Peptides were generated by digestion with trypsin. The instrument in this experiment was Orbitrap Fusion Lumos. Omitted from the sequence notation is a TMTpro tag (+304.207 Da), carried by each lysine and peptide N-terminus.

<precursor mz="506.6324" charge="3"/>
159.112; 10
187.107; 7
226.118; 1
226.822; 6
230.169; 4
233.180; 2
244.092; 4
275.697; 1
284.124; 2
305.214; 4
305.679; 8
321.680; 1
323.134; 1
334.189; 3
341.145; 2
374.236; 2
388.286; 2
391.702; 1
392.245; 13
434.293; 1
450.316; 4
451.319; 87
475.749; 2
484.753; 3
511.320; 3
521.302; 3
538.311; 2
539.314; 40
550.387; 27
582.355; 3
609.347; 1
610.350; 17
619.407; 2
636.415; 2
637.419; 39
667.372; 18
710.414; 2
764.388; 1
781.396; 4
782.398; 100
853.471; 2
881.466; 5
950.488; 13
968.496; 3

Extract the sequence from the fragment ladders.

The precursor is at m/z 506.6324, its charge is 3+, and its neutral mass is 1516.875 Da.

y fragments, read from the C-terminus, starting with one water and one proton (19.018):
y1 451.319: +432.301 = K(+304.21)
y2 550.387: +99.068 = V
y3 637.419: +87.032 = S
End of the y ladder to MH+: 880.46 = residues left unassigned

b-ion ladder, read starting at the N-terminus, from a single proton (1.007):
b1 392.245: +391.238 = S with the terminal +304.21
b2 539.314: +147.069 = F
b3 610.350: +71.036 = A
b4 667.372: +57.022 = G
b5 782.398: +115.026 = D
b6 881.466: +99.068 = V
b7 968.496: +87.030 = S
Between the last b ion and the whole peptide (MH+ - H2O): 531.38 = tentatively K(+304.21) + V, order unknown

Record: peptide SFAGDVSVK, matched; mass 1516.875 Da, calculated.

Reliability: 0.99
Fragment assignments: int(VS-CO) (159.11), int(VS) (187.11), int(AGD) (244.09), y2^2 (275.70), tag ion (305.21), b1 (392.25), y1-NH3 (434.29), y1 (451.32), a2 (511.32), b2-H2O (521.30), b2 (539.31), y2 (550.39), a3 (582.36), b3 (610.35), y3-H2O (619.41), y3 (637.42), b4 (667.37), b5-H2O (764.39), b5 (782.40), a6 (853.47), b6 (881.47), b7-H2O (950.49), b7 (968.50)